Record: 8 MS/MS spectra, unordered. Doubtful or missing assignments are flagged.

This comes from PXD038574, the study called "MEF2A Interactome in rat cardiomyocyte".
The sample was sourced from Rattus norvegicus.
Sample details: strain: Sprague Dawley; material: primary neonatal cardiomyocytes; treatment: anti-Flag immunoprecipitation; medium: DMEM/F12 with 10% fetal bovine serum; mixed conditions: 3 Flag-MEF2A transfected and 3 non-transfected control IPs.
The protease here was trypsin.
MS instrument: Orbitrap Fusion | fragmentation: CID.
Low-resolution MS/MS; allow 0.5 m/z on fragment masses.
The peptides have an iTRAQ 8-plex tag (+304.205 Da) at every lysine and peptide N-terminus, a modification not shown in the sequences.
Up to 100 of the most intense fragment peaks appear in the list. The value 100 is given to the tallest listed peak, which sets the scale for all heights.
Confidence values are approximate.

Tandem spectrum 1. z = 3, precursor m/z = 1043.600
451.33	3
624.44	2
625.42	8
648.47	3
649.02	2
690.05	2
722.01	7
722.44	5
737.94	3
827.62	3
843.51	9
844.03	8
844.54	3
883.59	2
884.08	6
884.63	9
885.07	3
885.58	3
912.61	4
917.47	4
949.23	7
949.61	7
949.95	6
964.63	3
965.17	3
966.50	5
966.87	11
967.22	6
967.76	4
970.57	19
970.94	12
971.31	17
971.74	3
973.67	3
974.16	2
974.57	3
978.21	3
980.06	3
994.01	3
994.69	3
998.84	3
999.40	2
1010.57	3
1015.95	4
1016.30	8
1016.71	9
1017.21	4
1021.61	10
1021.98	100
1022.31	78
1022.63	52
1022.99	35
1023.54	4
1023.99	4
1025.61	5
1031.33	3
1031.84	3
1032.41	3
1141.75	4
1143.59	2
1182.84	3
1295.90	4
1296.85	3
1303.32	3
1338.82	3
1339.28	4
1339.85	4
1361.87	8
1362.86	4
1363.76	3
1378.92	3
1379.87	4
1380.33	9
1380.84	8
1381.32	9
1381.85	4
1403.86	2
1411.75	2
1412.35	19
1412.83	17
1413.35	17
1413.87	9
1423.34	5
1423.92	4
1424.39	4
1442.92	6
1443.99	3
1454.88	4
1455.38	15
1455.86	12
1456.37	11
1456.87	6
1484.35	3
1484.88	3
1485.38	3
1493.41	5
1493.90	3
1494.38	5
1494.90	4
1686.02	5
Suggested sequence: FKGQILM(+15.99)PNIGYGSNKK selected as M+1 - 85%
Interpreted peaks: y_1 = 451.33 | y_2 = 883.59 | y_5 = 1141.75 | y_7 = 1361.87 | y_8++ = 737.94 | y_10 = 1686.02 | y_10++ = 843.51 | y_12++ = 973.67 | y_16++ = 1338.82 | b_2 = 884.63 | b_5 = 1182.84 | b_6 = 1295.90 | b_7 = 1442.92 | b_9++ = 827.62 | b_10++ = 884.08 | b_11++ = 912.61 | b_13++ = 1022.31 | b_6 isotope = 1296.85 | y_7 isotope = 1362.86 | b_7 isotope = 1443.99

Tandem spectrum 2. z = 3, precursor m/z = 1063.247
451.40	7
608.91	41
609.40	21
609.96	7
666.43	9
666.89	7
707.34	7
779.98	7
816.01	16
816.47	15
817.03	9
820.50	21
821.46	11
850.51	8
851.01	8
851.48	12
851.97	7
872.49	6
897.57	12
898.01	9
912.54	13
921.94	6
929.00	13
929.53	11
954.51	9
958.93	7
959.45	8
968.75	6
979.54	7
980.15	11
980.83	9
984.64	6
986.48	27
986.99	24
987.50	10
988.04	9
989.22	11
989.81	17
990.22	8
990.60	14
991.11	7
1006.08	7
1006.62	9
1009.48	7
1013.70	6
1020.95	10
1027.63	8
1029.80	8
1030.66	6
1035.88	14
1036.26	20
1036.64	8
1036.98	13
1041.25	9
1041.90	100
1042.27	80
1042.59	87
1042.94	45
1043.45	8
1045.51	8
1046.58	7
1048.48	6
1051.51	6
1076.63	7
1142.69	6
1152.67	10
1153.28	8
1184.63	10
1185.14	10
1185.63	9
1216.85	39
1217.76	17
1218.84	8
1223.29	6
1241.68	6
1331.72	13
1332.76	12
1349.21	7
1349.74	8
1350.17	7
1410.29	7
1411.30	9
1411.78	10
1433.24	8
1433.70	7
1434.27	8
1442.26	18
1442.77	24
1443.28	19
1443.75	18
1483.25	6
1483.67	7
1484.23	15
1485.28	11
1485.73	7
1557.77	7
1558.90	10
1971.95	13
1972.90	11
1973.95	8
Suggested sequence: SVSELPIM(+15.99)HQDWLN(+0.98)GKEFK - 98%
Interpreted peaks: y_1 = 451.40 | y_5 = 1216.85 | y_5++ = 608.91 | y_6 = 1331.72 | y_6++ = 666.43 | y_8++ = 816.01 | y_14++ = 1184.63 | y_17++ = 1349.21 | b_4 = 707.34 | b_5 = 820.50 | b_7 = 1030.66 | b_10 = 1442.77 | b_11 = 1557.77 | b_12++ = 872.49 | b_14 = 1971.95 | b_14++ = 986.48 | y_4-NH3 = 1142.69 | b_5 isotope = 821.46 | y_5 isotope = 1217.76 | y_6 isotope = 1332.76 | b_14 isotope = 1972.90

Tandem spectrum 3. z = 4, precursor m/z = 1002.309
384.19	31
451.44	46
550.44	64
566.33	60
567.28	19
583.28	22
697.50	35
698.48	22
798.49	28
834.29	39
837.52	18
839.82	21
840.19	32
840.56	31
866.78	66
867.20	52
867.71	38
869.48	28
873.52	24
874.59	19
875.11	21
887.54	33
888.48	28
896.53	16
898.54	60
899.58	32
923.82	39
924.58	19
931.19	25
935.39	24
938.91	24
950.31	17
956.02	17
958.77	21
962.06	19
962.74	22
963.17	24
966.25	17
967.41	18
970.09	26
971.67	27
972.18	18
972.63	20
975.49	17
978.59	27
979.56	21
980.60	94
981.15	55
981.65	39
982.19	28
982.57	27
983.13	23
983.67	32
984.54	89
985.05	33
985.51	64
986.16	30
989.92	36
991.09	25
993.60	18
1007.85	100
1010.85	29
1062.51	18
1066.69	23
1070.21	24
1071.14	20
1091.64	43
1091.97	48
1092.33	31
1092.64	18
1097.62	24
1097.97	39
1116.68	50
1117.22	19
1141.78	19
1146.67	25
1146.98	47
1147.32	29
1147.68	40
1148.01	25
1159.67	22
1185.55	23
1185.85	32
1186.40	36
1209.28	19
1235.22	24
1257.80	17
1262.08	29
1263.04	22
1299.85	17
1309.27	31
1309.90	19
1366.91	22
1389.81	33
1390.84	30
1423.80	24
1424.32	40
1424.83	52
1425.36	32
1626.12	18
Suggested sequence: NIILEEGKEILVGDVGQ(+0.98)TVDDPYTTFVK - 60%; N(+0.98)IILEEGKEILVGDVGQTVDDPYTTFVK - 15%
Positional isomers that this scan does not fully resolve.
Interpreted peaks (first sequence): y_1 = 451.44 | y_2 = 550.44 | y_3 = 697.50 | y_4 = 798.49 | y_6 = 1062.51 | y_7 = 1159.67 | y_9 = 1389.81 | b_5 = 887.54 | b_11++ = 931.19 | b_12++ = 980.60 | b_14++ = 1066.69 | b_17++ = 1209.28 | b_19++ = 1309.27 | b_20++ = 1366.91 | b_21++ = 1424.32 | b_5-H2O = 869.48 | y_9 isotope = 1390.84

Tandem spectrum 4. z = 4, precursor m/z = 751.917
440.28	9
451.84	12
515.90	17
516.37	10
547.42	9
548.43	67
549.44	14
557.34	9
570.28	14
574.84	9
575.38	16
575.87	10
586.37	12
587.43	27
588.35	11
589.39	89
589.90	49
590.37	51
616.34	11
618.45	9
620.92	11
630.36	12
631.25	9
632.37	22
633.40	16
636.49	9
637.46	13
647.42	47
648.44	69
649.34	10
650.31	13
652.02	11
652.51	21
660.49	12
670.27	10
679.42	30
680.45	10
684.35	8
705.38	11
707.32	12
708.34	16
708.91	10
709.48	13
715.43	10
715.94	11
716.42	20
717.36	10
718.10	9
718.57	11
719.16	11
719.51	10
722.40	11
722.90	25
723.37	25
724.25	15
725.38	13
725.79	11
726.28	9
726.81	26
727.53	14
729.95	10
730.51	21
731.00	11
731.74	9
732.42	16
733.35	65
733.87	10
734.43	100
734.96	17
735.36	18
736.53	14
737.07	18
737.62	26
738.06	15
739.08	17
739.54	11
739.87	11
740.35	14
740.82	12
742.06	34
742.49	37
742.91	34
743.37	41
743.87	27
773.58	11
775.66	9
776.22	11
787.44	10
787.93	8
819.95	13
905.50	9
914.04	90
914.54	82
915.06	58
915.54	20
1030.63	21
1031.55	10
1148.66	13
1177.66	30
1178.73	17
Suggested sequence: NQLLEQFPGIEPWLN(+0.98)QIMPK - 45%; NQLLEQFPGIEPWLNQ(+0.98)IMPK - 25%; NQLLEQFPGIEPWLNQIMPK selected as M+1 - 15%
Interpreted peaks (first sequence): y_2 = 548.43 | y_3 = 679.42 | y_7 = 1148.66 | y_13++ = 914.54 | b_2 = 547.42 | b_3 = 660.49 | b_4 = 773.58 | b_6 = 1030.63 | b_7 = 1177.66 | b_10++ = 722.90 | b_11++ = 787.44 | a_3 = 632.37 | y_2 isotope = 549.44 | y_3 isotope = 680.45 | b_6 isotope = 1031.55 | b_7 isotope = 1178.73

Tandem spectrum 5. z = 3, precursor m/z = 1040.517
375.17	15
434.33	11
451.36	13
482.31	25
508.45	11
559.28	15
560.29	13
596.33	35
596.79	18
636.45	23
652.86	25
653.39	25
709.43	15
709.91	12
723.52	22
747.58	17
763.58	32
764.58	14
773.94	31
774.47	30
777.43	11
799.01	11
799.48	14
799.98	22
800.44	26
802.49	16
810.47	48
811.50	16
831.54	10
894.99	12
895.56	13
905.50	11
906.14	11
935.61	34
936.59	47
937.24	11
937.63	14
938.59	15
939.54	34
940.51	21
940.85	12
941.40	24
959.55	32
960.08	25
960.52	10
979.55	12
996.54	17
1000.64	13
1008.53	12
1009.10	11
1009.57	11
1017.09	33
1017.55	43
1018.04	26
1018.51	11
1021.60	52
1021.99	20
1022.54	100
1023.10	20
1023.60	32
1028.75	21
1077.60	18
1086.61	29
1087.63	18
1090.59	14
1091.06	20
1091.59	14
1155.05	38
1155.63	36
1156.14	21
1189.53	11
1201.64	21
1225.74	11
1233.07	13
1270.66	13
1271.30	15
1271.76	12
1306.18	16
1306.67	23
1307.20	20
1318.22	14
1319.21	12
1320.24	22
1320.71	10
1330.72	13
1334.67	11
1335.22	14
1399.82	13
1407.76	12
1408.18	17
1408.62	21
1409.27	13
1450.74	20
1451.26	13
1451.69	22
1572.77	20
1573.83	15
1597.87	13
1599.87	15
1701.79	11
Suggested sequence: EIETYHNLLEGGQEDFESSGAGK selected as M+1 - 75%; EIETYHN(+0.98)LLEGGQEDFESSGAGK - 10%
Deamidation and a 13C precursor both add about 1 Da.
Interpreted peaks (first sequence): y_1 = 451.36 | y_2 = 508.45 | y_4 = 636.45 | y_5 = 723.52 | y_6 = 810.47 | y_7 = 939.54 | y_8 = 1086.61 | y_9 = 1201.64 | y_10 = 1330.72 | y_13 = 1572.77 | y_14 = 1701.79 | y_17++ = 1021.60 | b_1 = 434.33 | b_4 = 777.43 | b_6 = 1077.60 | b_7++ = 596.33 | b_8++ = 652.86 | b_9++ = 709.43 | b_10++ = 773.94 | b_11++ = 802.49 | b_13++ = 894.99 | b_14++ = 959.55 | b_15++ = 1017.09 | b_17++ = 1155.05 | b_20++ = 1270.66 | b_21++ = 1306.18 | b_9-H2O = 1399.82 | y_6 isotope = 811.50 | y_8 isotope = 1087.63 | y_13 isotope = 1573.83

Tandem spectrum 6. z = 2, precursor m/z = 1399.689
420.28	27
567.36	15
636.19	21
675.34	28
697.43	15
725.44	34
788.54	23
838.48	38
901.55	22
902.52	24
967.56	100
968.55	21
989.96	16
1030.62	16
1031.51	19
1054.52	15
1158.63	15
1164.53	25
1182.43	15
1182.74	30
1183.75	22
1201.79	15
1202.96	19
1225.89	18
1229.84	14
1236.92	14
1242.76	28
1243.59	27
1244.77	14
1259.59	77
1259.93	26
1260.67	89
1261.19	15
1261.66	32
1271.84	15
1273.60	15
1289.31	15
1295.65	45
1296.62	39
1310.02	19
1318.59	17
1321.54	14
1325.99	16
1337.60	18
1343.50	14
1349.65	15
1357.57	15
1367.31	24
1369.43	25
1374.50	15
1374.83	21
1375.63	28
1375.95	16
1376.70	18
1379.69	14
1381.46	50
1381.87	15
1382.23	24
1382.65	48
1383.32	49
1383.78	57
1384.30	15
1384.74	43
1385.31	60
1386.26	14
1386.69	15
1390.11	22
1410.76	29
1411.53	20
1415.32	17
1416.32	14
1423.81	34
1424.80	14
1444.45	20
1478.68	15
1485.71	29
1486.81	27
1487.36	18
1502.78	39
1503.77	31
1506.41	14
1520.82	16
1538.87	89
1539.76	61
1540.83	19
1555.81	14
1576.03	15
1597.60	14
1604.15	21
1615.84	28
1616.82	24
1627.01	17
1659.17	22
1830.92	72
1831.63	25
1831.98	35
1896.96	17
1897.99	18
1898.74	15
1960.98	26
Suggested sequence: DFSALESQLQDTQELLQEENR selected as M+1 - 75%; DFSALESQLQ(+0.98)DTQELLQEENR - 5%
Interpreted peaks (first sequence): y_5 = 675.34 | y_6 = 788.54 | y_7 = 901.55 | y_8 = 1030.62 | y_9 = 1158.63 | y_10 = 1259.59 | y_11 = 1374.83 | y_12 = 1502.78 | y_13 = 1615.84 | y_15 = 1830.92 | b_1 = 420.28 | b_2 = 567.36 | b_4 = 725.44 | b_5 = 838.48 | b_6 = 967.56 | b_7 = 1054.52 | b_8 = 1182.74 | b_9 = 1295.65 | b_10 = 1423.81 | b_11 = 1538.87 | b_14 = 1896.96 | y_12-NH3 = 1485.71 | b_11-H2O = 1520.82 | a_4 = 697.43 | precursor-H2O++ = 1390.11 | b_6 isotope = 968.55 | b_8 isotope = 1183.75 | b_9 isotope = 1296.62 | b_10 isotope = 1424.80 | y_12-NH3 isotope = 1486.81 | y_12 isotope = 1503.77 | b_11 isotope = 1539.76 | y_13 isotope = 1616.82 | b_14 isotope = 1897.99

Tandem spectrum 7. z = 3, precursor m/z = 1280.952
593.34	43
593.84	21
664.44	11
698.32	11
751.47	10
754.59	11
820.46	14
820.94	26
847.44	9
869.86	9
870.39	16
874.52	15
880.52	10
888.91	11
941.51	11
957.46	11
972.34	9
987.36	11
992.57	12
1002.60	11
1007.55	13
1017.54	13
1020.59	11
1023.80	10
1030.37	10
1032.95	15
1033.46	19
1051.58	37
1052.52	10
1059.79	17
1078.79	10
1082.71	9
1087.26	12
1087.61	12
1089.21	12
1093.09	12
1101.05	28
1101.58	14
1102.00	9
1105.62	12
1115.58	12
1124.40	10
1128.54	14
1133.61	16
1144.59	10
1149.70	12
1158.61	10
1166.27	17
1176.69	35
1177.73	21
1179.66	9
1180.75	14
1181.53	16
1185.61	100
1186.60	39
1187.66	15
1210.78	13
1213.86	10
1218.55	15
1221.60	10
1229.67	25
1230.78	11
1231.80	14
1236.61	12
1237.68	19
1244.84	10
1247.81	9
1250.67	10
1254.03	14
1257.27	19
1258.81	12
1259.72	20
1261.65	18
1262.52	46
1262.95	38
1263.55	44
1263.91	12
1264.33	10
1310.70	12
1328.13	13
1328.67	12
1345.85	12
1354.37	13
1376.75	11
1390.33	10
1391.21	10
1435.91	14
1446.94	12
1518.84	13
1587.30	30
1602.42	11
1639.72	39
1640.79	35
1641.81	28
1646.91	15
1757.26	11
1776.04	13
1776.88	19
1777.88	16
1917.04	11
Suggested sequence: LGLGIDEDEVTAEEPSAAVPDEIPPLEGDEDASR selected as M+1 - 35%
Interpreted peaks: y_11 = 1185.61 | y_11++ = 593.34 | y_15 = 1639.72 | y_20++ = 1032.95 | b_7 = 1002.60 | b_10 = 1345.85 | b_11 = 1446.94 | b_13 = 1646.91 | b_14 = 1776.04 | b_18++ = 1051.58 | b_19++ = 1101.05 | b_20++ = 1149.70 | b_23++ = 1328.13 | b_24++ = 1376.75 | b_22-H2O++ = 1262.52 | y_11 isotope = 1186.60 | y_15 isotope = 1640.79

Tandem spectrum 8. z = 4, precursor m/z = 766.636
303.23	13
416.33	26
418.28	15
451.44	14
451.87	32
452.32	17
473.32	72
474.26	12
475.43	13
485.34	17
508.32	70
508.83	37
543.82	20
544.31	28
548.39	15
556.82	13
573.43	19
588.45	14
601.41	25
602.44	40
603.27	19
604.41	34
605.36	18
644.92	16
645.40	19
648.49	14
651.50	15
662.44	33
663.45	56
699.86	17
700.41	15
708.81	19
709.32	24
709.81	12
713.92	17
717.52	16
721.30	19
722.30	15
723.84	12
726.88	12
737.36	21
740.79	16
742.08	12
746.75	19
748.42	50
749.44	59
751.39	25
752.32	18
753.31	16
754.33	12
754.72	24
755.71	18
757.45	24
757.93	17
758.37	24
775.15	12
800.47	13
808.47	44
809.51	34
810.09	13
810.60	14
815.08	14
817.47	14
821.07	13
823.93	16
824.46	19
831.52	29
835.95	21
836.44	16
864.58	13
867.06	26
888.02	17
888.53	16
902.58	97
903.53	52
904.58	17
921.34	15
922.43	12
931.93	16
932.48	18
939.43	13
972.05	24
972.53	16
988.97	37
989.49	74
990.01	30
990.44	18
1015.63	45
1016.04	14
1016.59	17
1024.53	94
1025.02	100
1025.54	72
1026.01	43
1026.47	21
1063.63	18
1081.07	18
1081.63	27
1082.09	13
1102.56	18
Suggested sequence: LGLEGGAIADSQ(+0.98)ISASSVYMGFMGLQR - 40%; LGLEGGAIADSQISASSVYMGFMGLQR selected as M+1 - 25%
Deamidation and a 13C precursor both add about 1 Da.
Interpreted peaks (first sequence): y_2 = 303.23 | y_3 = 416.33 | y_4 = 473.32 | y_5 = 604.41 | y_6 = 751.39 | y_7 = 808.47 | y_8 = 939.43 | y_9 = 1102.56 | y_13++ = 723.84 | y_15++ = 823.93 | y_18++ = 989.49 | y_19++ = 1025.02 | y_20++ = 1081.63 | b_1 = 418.28 | b_2 = 475.43 | b_3 = 588.45 | b_4 = 717.52 | b_6 = 831.52 | b_7 = 902.58 | b_8 = 1015.63 | y_16++ or b_16++ = 888.53 | y_17++ or b_17++ = 931.93 | y_4 isotope = 474.26 | b_7 isotope = 903.53